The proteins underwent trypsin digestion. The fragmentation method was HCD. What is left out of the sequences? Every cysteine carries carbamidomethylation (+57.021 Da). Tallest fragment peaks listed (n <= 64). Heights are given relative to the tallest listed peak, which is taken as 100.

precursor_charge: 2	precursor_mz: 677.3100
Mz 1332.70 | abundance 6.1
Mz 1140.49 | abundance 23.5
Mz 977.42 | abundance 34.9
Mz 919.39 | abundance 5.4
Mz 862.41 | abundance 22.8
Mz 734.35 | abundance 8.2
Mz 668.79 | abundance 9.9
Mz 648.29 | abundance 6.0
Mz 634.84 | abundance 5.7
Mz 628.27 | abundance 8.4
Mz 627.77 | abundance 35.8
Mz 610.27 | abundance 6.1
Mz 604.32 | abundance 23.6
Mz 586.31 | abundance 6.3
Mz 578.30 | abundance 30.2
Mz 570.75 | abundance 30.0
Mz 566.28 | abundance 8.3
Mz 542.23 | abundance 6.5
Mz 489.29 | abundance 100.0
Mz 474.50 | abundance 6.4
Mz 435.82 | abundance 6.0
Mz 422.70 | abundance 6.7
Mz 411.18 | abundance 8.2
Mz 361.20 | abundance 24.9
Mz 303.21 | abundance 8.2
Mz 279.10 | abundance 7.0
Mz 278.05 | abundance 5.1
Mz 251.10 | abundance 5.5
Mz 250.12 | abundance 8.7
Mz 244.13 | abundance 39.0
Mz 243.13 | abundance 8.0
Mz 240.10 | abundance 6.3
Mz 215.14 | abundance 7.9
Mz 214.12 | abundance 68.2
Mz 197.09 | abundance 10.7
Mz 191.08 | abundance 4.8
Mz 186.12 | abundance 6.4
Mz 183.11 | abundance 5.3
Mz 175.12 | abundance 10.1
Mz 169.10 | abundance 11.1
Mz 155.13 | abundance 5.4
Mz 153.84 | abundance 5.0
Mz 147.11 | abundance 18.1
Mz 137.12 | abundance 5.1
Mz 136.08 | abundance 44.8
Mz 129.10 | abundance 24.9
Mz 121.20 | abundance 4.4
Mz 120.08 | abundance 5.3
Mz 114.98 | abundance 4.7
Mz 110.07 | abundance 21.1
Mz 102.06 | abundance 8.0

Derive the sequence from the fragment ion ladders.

Precursor at m/z 677.3100 and 2+, hence neutral mass 1352.605 Da.

Take water plus a proton (19.018) as the start and read the y series from the C-terminus:
y1 147.11: +128.09 = K
y2 303.21: +156.10 = R
y3 489.29: +186.08 = W
y4 604.32: +115.03 = maybe D
y6 862.41: +258.09 = maybe E + E
y7 977.42: +115.01 = D
y8 1140.49: +163.07 = Y
How far from the last y ion to MH+? 213.12 = a gap consistent with G + R, or N + V

Reading, N- to C-terminus: <gap 213.12>YD<gap 258.09><gap 115.03>WRK (unresolved stretches are given as masses).

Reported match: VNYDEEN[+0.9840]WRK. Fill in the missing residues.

- VN: calculated 213.111, observed 213.12
- EE: calculated 258.085, observed 258.09
- N[+0.9840]: calculated 115.027, observed 115.03
Calculated mass 1352.600 Da; observed 1352.605 Da.

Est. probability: 99%
Peak identities: 489.29: y(3), 214.12: b(2), 136.08: immonium Y, 627.77: y(9) 2+, 977.42: y(7), 570.75: y(8) 2+, 129.10: y(1)-H2O, 604.32: y(4), 1140.49: y(8), 862.41: y(6), 147.11: y(1), 197.09: b(2)-NH3, 668.79: parent-NH3 2+, 303.21: y(2), 102.06: immonium E, 279.10: int YD, 422.70: y(6)-H2O 2+, 186.12: a(2), 586.31: y(4)-H2O, 251.10: int YD-CO